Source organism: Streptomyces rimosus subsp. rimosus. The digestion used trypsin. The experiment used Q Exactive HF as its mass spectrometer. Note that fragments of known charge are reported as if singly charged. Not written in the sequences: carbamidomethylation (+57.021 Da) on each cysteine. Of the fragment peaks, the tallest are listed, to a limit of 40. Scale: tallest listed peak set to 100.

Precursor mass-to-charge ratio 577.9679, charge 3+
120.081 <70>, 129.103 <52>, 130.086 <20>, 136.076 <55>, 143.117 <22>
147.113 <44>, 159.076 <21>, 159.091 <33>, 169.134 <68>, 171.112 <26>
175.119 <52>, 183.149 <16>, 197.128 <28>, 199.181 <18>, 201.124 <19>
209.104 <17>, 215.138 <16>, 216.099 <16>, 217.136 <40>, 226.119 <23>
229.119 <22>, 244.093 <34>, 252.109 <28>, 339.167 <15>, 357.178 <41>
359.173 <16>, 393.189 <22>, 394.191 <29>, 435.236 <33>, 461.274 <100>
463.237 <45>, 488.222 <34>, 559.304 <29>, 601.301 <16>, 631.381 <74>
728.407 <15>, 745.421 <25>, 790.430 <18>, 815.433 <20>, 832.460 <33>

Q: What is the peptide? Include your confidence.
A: LMNELLDASNGLGASVK
Confidence in the match: 0.99

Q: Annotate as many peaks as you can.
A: y5 (461.274); y7 (631.381); y1-H2O (129.103); y1 (147.113); NEL internal (357.178); a2 (217.136); b4 (488.222); y9 (832.460); y8 (745.421); y1-NH3 (130.086); y9-NH3 (815.433); b5 (601.301); GAS internal (216.099); b3 (359.173); y8-NH3 (728.407); NEL-H2O internal (339.167)

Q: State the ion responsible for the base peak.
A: The annotation at m/z 461.274 is y5, which stands for the last 5 residues (GASVK), charge 1+.